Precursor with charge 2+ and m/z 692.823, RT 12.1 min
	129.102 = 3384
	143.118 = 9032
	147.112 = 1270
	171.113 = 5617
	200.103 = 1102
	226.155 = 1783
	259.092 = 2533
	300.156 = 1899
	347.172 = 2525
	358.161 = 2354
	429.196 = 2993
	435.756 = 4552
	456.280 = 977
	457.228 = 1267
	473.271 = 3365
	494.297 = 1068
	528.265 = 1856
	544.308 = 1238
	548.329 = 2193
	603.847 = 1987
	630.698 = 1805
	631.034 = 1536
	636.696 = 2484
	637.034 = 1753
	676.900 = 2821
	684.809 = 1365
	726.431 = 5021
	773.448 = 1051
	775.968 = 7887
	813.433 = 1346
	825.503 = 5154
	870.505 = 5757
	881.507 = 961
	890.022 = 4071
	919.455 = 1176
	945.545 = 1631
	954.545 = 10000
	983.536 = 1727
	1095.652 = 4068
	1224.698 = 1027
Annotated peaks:
y1	147.112
y9	919.455
y1-H2O	129.102
Best candidate: SNTYANDSSIQGK (confidence 40%)

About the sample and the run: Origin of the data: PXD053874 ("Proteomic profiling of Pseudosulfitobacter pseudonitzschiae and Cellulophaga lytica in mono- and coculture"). The study's record names Cellulophaga lytica and Pseudosulfitobacter pseudonitzschiae. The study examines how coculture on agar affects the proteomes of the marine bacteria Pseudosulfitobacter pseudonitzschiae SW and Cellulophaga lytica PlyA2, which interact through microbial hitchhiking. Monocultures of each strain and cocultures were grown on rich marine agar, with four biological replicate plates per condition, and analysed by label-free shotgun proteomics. Sample conditions: material: cells from agar colonies; medium: RMAR agar (1.2% agar). The protein sample was treated with trypsin for digestion. Spectra from Orbitrap Exploris 480, fragmentation method HCD.